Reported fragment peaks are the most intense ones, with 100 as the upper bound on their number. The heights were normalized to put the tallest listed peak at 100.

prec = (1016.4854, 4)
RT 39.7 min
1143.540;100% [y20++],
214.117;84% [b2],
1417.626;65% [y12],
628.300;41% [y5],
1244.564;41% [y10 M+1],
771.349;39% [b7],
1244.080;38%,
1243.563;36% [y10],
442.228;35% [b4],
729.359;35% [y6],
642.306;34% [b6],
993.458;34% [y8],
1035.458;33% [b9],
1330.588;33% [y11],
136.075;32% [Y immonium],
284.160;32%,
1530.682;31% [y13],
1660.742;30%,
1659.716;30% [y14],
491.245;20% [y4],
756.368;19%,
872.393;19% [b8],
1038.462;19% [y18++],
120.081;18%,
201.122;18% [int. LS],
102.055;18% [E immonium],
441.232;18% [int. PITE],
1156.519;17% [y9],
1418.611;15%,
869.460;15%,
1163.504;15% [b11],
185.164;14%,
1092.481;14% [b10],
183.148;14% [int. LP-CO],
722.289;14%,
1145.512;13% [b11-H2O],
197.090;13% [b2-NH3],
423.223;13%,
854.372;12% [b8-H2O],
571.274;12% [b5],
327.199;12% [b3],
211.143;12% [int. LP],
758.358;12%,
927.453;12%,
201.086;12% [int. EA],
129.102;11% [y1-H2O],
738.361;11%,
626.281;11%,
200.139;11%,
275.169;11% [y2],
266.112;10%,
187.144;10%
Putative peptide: VNIDEAETYGAEATLSLPITESVELSSSYTYTHSEQK [99%]
Mods: none; Elemental formula: C176H272N42O68; Explained intensity: 77%; Cleavages seen: 23 of 36; From protein: Iron-regulated outer membrane virulence protein (irgA, P0C6R0); Location: 507-543; Protein's organism: Vibrio cholerae; Precursor neutral mass: 4061.912 Da

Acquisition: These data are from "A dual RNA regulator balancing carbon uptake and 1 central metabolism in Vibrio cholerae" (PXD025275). The sample originates from Vibrio cholerae O1 biovar El Tor str. N16961. The sample: material: cell lysate immunoprecipitate; genotype: wild type with empty vector control; treatment: anti-FLAG pull-down; medium: LB; time: mid-log phase. Digested with trypsin. Fragment spectra were generated by HCD and measured on Q Exactive Plus.